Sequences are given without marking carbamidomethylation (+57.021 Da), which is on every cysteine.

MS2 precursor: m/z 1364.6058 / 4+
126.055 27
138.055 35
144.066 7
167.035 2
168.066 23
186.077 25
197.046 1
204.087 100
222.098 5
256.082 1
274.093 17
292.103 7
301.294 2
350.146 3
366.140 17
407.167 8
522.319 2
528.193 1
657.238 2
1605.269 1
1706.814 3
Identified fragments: -
ID: no peptide assigned
Precursor neutral mass: 5454.394 Da

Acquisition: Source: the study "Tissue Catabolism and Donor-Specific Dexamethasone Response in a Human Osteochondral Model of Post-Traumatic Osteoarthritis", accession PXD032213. Biological source: Homo sapiens. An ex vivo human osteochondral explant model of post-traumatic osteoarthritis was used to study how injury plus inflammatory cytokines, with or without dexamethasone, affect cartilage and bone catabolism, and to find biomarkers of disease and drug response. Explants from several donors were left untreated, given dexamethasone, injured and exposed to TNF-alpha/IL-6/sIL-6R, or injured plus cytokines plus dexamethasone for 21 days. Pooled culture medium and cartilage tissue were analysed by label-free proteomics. The sample: material: articular cartilage; clinical group: normal (Collins grade 0-1); treatment: no treatment; time: 21 days culture; medium: low-glucose phenol red-free DMEM. Protease used: trypsin. Mass spectrometer Q Exactive HF-X, fragmentation HCD.